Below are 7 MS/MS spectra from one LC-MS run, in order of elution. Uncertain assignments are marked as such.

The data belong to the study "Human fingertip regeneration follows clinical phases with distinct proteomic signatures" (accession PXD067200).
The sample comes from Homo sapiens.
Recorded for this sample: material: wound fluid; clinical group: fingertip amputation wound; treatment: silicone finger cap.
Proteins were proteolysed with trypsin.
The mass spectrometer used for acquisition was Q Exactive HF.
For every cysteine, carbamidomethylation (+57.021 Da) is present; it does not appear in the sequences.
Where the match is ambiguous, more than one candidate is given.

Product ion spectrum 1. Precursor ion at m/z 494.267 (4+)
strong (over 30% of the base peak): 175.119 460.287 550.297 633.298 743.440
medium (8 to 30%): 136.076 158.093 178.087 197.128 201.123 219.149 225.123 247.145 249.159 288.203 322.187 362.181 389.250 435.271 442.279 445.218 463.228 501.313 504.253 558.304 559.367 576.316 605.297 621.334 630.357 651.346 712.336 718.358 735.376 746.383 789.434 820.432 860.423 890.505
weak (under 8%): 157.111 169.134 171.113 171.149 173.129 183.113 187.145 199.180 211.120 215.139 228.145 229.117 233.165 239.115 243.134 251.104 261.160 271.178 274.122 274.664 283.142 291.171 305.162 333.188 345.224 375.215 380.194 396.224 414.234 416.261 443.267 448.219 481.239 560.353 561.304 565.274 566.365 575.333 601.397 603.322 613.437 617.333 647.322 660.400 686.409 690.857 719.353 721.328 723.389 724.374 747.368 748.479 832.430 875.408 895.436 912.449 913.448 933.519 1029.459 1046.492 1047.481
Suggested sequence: (ac)-SLHTLFGDKLCTVATLR, probability 0.85
Bond coverage: 13 of 16
Fragment matches: 175.119 (y1) | 288.203 (y2) | 389.250 (y3) | 460.287 (y4) | 660.400 (y6) | 820.432 (y7) | 933.519 (y8) | 617.333 (y11^2+) | 690.857 (y12^2+) | 243.134 (b2) | 380.194 (b3) | 481.239 (b4) | 913.448 (b8) | 158.093 (y1-17) | 271.178 (y2-17) | 442.279 (y4-18) | 443.267 (y4-17) | 322.187 (y6-17^2+) | 789.434 (y14-17^2+) | 225.123 (b2-18) | 362.181 (b3-18) | 463.228 (b4-18) | 576.316 (b5-18) | 723.389 (b6-18) | 895.436 (b8-18) | 448.219 (b8-18^2+) | 215.139 (a2) | 414.234 (int GDKL)

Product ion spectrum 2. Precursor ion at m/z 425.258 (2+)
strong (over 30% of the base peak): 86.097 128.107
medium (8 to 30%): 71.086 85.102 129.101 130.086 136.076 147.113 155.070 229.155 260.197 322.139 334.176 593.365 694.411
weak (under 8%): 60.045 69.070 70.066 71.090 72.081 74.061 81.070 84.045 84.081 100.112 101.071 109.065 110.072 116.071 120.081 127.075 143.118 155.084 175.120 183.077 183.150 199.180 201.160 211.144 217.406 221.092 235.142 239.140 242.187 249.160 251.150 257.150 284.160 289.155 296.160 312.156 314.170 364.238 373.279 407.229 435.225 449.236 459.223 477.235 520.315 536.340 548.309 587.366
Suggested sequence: (ac)-ITGYIIK, probability 0.90
Bond coverage: 6 of 6
Fragment matches: 147.113 (y1) | 260.197 (y2) | 373.279 (y3) | 536.340 (y4) | 593.365 (y5) | 694.411 (y6) | 257.150 (b2) | 314.170 (b3) | 477.235 (b4) | 129.101 (y1-18) | 130.086 (y1-17) | 242.187 (y2-18) | 239.140 (b2-18) | 296.160 (b3-18) | 459.223 (b4-18) | 128.107 (a1) | 229.155 (a2) | 449.236 (a4) | 221.092 (int GY) | 322.139 (int TGY) | 334.176 (int GYI) | 435.225 (int TGYI) | 74.061 (imm T) | 84.081 (imm K-17) | 86.097 (imm L/I) | 136.076 (imm Y)

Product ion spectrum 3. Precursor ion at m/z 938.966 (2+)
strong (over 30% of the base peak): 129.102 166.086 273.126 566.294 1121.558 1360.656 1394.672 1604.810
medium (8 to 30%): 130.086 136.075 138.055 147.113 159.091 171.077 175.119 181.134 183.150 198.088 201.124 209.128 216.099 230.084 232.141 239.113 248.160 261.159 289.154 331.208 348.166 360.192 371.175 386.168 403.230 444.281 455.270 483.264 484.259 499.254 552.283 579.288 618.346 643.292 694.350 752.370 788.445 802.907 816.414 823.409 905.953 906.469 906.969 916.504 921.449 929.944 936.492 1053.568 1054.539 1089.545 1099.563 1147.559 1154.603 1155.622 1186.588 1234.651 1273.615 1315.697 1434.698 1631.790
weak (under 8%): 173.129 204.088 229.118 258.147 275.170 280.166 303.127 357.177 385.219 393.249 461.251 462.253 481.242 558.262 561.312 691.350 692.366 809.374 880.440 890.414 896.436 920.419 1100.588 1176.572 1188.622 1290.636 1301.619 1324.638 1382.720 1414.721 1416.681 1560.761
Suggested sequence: (ac)-VMPICLPSKDYAEVGR, probability 0.85
Bond coverage: 9 of 15
Fragment matches: 175.119 (y1) | 232.141 (y2) | 331.208 (y3) | 694.350 (y6) | 809.374 (y7) | 1121.558 (y10) | 1234.651 (y11) | 1394.672 (y12) | 1604.810 (y14) | 802.907 (y14^2+) | 273.126 (b2) | 483.264 (b4) | 643.292 (b5) | 823.409 (b14^2+) | 552.283 (y10-18^2+) | 455.270 (a4) | 357.177 (int AEVG) | 371.175 (int PIC) | 484.259 (int PICL) | 136.075 (imm Y)

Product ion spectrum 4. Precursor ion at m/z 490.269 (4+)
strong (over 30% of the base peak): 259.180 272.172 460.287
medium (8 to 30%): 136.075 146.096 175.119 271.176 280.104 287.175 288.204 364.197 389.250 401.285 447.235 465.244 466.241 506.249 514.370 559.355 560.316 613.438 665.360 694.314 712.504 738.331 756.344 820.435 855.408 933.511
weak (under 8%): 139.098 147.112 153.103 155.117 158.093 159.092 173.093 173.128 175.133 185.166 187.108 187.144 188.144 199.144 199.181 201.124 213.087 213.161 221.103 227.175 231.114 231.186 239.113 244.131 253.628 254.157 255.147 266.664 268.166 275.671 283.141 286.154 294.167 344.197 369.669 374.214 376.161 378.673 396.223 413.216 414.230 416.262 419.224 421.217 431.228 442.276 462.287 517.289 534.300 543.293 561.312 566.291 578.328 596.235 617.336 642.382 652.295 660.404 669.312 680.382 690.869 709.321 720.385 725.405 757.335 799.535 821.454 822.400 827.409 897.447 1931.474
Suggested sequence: (+26)-SLHTLFGDKLCTVATLR, probability 0.85
Bond coverage: 13 of 16
Fragment matches: 175.119 (y1) | 288.204 (y2) | 389.250 (y3) | 460.287 (y4) | 559.355 (y5) | 660.404 (y6) | 820.435 (y7) | 933.511 (y8) | 617.336 (y11^2+) | 690.869 (y12^2+) | 364.197 (b3) | 465.244 (b4) | 578.328 (b5) | 897.447 (b8) | 158.093 (y1-17) | 271.176 (y2-17) | 442.276 (y4-18) | 447.235 (b4-18) | 560.316 (b5-18) | 199.144 (a2)

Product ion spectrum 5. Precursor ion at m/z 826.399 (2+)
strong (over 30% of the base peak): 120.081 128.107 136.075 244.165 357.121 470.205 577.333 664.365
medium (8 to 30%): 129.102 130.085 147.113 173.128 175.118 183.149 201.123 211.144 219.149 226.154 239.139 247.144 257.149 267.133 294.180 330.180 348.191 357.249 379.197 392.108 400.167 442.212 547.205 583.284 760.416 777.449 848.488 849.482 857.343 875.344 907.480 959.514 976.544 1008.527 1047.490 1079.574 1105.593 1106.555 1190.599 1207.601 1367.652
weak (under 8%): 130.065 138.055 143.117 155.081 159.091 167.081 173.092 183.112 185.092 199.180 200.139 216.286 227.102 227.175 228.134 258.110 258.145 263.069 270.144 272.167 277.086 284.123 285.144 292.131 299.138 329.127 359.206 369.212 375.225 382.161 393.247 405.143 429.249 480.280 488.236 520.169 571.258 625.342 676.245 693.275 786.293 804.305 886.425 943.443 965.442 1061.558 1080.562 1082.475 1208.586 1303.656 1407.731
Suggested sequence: (ac)-LEDM(ox)EQALSPSVFK, probability 0.70
Fragment matches: 147.113 (y1) | 294.180 (y2) | 393.247 (y3) | 480.280 (y4) | 577.333 (y5) | 664.365 (y6) | 777.449 (y7) | 848.488 (y8) | 976.544 (y9) | 1105.593 (y10) | 1367.652 (y12) | 285.144 (b2) | 400.167 (b3) | 547.205 (b4) | 676.245 (b5) | 804.305 (b6) | 875.344 (b7) | 129.102 (y1-18) | 130.085 (y1-17) | 760.416 (y7-17) | 959.514 (y9-17) | 1303.656 (y12-64) | 267.133 (b2-18) | 382.161 (b3-18) | 786.293 (b6-18) | 128.107 (a1) | 257.149 (a2) | 369.212 (int ALSP) | 405.143 (int M(ox)EQ) | 520.169 (int DM(ox)EQ) | 120.081 (imm F)

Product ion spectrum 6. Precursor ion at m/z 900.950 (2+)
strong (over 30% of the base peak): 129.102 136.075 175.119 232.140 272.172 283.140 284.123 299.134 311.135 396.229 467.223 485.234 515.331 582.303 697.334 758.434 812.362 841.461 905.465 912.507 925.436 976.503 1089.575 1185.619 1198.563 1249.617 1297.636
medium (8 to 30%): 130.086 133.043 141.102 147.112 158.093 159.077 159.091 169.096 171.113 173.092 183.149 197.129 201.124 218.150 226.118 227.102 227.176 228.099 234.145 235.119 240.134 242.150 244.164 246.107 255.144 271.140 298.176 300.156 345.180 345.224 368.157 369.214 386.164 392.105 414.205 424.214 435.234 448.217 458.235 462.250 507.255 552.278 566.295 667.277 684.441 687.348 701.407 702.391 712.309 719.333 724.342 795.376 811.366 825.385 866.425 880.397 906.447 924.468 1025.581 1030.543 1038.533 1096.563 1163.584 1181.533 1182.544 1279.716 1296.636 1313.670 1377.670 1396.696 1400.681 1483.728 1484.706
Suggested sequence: LGN(-nh3)GVQCLAM(ox)GWGLLGR, probability 0.70
Fragment matches: 175.119 (y1) | 232.140 (y2) | 345.224 (y3) | 515.331 (y5) | 701.407 (y6) | 758.434 (y7) | 905.465 (y8) | 976.503 (y9) | 1089.575 (y10) | 1249.617 (y11) | 1377.670 (y12) | 171.113 (b2) | 424.214 (b5) | 552.278 (b6) | 712.309 (b7) | 825.385 (b8) | 158.093 (y1-17) | 912.507 (y9-64) | 1025.581 (y10-64) | 1185.619 (y11-64) | 1313.670 (y12-64) | 240.134 (a3) | 311.135 (int GN(-nh3)GV) | 133.043 (imm C(cam)) | 159.091 (imm W)

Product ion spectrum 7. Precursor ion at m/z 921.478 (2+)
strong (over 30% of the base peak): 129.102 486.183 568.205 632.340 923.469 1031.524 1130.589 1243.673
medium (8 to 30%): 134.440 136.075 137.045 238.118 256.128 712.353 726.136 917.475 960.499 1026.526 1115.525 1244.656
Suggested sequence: (ac)-VNDDIIVNWVNETLR, probability 0.80
Fragment matches: 632.340 (y5) | 917.475 (y7) | 1031.524 (y8) | 1130.589 (y9) | 1243.673 (y10) | 256.128 (b2) | 486.183 (b4) | 712.353 (b6) | 238.118 (b2-18)